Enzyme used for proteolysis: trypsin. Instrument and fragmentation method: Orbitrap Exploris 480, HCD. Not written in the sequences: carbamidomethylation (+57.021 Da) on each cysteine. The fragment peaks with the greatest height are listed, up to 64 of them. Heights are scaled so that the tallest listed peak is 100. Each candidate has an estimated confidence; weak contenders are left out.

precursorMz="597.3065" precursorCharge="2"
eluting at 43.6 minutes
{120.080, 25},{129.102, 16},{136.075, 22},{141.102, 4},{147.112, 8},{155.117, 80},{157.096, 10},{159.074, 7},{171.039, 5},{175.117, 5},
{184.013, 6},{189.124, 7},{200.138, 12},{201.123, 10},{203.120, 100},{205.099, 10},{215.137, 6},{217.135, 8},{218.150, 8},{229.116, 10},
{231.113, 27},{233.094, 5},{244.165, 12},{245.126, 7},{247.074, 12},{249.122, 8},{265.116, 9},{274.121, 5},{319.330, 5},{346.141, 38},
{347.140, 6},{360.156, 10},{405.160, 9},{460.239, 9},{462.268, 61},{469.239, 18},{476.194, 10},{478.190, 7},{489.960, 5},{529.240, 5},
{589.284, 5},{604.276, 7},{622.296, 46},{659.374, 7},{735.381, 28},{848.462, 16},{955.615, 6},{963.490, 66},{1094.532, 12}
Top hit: VMDLICPFAK, 99%
Modifications: only the fixed ones | Elemental formula: C54H88N12O14S2 | Calculated monoisotopic mass: 1192.5984 Da | Precursor error: +0.0 ppm | Matched intensity: 65% | Cleavages seen: 8 of 9 | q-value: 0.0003 | Neutral mass: 1192.598 Da
Assignments: 120.080 [imm(F)], 129.102 [y1-18], 147.112 [y1], 200.138 [y2-18], 201.123 [y2-17], 203.120 [a2], 218.150 [y2], 229.116 [int DL], 231.113 [b2], 245.126 [int PF], 247.074 [int MD], 274.121 [int IC], 346.141 [b3], 360.156 [int MDL], 405.160 [int CPF], 462.268 [y4], 476.194 [int CPFA], 622.296 [y5], 735.381 [y6], 848.462 [y7], 963.490 [y8], 1094.532 [y9]